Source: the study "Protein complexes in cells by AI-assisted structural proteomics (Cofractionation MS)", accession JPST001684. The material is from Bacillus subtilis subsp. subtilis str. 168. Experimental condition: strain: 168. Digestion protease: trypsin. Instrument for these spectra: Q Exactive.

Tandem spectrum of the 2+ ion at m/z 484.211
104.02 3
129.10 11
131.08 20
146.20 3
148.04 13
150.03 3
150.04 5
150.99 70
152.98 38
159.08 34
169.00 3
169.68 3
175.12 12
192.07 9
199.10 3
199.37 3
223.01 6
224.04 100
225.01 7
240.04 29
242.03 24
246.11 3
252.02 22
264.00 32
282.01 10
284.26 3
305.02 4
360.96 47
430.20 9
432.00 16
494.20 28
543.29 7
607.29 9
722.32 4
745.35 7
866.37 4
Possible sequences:
1) TGSDLGM[+15.9949]DR, 99%
Modifications: oxidation on M7
Formula: C36H62N12O17S
Calculated monoisotopic mass: 966.4077 Da
Explained intensity: 23%
From protein: Uridylate kinase (pyrH, O31749)
Taxon: Bacillus subtilis
Order taken from the database: G6-D8
Fragment matches:
104.02 3 ?
129.10 11 ?
131.08 20 a2
146.20 3 ?
148.04 13 ?
150.03 3 ?
150.04 5 ?
150.99 70 ?
152.98 38 ?
159.08 34 b2
169.00 3 ?
169.68 3 ?
175.12 12 y1
192.07 9 ?
199.10 3 ?
199.37 3 ?
223.01 6 ?
224.04 100 ?
225.01 7 ?
240.04 29 ?
242.03 24 ?
246.11 3 b3
252.02 22 ?
264.00 32 ?
282.01 10 ?
284.26 3 ?
305.02 4 ?
360.96 47 ?
430.20 9 y4-CH4SO
432.00 16 ?
494.20 28 y4
543.29 7 y5-CH4SO
607.29 9 y5
722.32 4 y6
745.35 7 y7-CH4SO
866.37 4 y8